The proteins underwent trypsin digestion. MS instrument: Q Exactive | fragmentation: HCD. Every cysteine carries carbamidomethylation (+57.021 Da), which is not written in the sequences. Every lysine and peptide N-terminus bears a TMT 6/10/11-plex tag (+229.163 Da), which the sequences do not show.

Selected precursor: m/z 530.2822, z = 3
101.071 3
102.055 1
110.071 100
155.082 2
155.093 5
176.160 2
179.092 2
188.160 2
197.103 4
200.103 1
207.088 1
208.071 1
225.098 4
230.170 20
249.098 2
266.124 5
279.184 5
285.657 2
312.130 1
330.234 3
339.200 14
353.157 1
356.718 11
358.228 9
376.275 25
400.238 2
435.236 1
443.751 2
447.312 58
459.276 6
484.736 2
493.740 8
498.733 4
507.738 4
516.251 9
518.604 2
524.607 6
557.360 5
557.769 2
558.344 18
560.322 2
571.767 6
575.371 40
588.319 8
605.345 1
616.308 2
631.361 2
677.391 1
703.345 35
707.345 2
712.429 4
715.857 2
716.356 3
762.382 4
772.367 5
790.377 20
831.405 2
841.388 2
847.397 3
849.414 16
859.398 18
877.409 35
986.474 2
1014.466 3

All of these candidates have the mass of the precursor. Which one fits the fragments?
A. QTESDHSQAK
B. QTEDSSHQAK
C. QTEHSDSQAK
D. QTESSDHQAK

The answer is QTEDSSHQAK, option B.

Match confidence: 99%
Assignments:
mz,ion
376.275,y1 +K
447.312,y2 +A
575.371,y3 +Q
712.429,y4 +H
356.718,y4++
400.238,y5++ +S
443.751,y6++ +S
616.308,y9++ +TED
358.228,b1 +Q
459.276,b2 +T
588.319,b3 +E
703.345,b4 +D
790.377,b5 +S
877.409,b6 +S
1014.466,b7 +H
507.738,b7++
571.767,b8++ +Q
557.360,y3-H2O
558.344,y3-NH3
435.236,y6-NH3++
772.367,b5-H2O
859.398,b6-H2O
498.733,b7-H2O++
330.234,a1
560.322,a3
762.382,a5
849.414,a6
986.474,a7
524.607,precursor-NH3+++
197.103,internal-SH-CO
200.103,internal-QA
207.088,internal-SH-H2O
225.098,internal-SH
266.124,internal-HQ
312.130,internal-SSH
353.157,internal-SHQ
101.071,Imm-Q
102.055,Imm-E
110.071,Imm-H
230.170,intact tag